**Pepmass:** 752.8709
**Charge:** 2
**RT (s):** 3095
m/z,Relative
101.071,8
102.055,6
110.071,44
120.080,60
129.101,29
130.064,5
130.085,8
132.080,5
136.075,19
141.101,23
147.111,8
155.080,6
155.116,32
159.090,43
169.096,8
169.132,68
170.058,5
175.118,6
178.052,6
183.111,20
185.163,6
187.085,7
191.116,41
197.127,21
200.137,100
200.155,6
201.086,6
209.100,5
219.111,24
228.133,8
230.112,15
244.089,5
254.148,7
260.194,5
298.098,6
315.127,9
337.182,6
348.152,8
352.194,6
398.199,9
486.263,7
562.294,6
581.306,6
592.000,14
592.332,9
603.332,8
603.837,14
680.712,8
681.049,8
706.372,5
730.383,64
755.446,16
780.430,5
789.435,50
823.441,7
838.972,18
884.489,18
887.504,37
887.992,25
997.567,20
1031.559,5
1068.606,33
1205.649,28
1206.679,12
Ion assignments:
ion	m/z
y1 +K	147.111
y4 +TQW	562.294
y6 +PA	730.383
y8++ +QI	486.263
b2 +AF	219.111
b3 +E	348.152
y1-H2O	129.101
y1-NH3	130.085
a2	191.116
int ADQ	315.127
int PATQ	398.199
imm(Q)	101.071
imm(E)	102.055
imm(F)	120.080
imm(W)	159.090
Peptide call: AFEADQIPATQWK
Match confidence: 99%
Elemental formula: C69H101N17O21; Backbone bonds with an ion: 6 of 12; Protein's organism: Streptomyces coelicolor; Measured neutral mass: 1503.727 Da; Order not fixed by the main ion series: A1-F2, A4-D5, Q6-I7, P8-A9, T10-W12

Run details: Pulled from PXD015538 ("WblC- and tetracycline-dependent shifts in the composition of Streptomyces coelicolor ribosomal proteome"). Source organism: Streptomyces coelicolor A3(2). Recorded for this sample: strain: A3(2); material: 70S ribosome fraction; genotype: wild type; treatment: untreated. Digestion enzyme: trypsin. Measured on Q Exactive (HCD).